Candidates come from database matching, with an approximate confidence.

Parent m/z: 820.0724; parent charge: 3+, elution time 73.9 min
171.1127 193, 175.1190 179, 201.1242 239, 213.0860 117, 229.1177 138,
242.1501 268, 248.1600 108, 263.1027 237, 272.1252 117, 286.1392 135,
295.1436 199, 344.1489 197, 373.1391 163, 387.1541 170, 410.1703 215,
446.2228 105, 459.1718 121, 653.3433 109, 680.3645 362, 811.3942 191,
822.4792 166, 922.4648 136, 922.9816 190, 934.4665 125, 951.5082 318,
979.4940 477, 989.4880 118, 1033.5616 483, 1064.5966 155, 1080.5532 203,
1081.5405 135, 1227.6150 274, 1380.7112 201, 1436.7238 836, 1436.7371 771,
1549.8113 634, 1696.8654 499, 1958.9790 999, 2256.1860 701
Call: none found

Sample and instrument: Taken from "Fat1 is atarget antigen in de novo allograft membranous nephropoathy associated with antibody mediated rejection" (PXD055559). Sample species: Homo sapiens. The sample: material: kidney allograft glomeruli (laser-microdissected, FFPE). The digesting enzyme was trypsin. Source instrument: Q Exactive.